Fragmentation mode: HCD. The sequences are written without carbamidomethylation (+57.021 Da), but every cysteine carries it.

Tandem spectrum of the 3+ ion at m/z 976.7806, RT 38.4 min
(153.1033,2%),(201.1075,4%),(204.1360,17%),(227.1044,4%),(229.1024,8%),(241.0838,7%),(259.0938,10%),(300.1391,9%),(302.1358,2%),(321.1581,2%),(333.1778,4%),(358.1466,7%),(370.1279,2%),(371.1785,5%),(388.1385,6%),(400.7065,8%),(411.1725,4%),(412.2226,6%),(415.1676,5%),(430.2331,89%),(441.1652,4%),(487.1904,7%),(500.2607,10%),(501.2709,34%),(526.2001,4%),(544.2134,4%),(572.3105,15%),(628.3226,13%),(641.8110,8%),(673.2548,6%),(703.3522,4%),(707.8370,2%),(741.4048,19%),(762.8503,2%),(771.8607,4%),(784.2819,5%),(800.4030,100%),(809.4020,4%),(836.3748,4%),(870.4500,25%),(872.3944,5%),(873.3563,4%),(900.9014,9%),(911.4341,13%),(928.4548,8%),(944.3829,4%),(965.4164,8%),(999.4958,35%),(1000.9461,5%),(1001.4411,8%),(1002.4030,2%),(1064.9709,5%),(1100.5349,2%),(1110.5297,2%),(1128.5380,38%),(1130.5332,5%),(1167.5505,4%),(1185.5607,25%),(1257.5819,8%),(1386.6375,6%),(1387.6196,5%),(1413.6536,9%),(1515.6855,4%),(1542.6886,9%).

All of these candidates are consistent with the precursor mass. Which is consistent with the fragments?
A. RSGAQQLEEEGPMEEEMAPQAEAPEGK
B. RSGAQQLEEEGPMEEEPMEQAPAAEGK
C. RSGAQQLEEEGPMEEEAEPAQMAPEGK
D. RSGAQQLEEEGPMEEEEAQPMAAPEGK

(D)

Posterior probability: 99%
Annotated peaks: int(PM-CO) (201.1075), y2 (204.1360), int(PE) (227.1044), int(PM) (229.1024), int(EE-H2O) (241.0838), int(EE) (259.0938), int(PMA) (300.1391), y3 (333.1778), int(PME) (358.1466), int(EEE-H2O) (370.1279), int(PMAA) (371.1785), int(EEE) (388.1385), y8(2+) (400.7065), y4-H2O (412.2226), int(EGPM) (415.1676), y4 (430.2331), int(PMEE) (487.1904), b5 (500.2607), y5 (501.2709), y6 (572.3105), b6 (628.3226), b12(2+) (641.8110), y7 (703.3522), b7 (741.4048), b14-H2O(2+) (762.8503), b14(2+) (771.8607), y8 (800.4030), b15(2+) (836.3748), b8 (870.4500), y16(2+) (872.3944), b16(2+) (900.9014), y9-NH3 (911.4341), y9 (928.4548), b17(2+) (965.4164), b9 (999.4958), b18(2+) (1000.9461), b18(2+)+i (1001.4411), b19(2+) (1064.9709), b10-H2O (1110.5297), b10 (1128.5380), b11-H2O (1167.5505), b11 (1185.5607), y12 (1257.5819), y13 (1386.6375), b13 (1413.6536), y14 (1515.6855), b14 (1542.6886)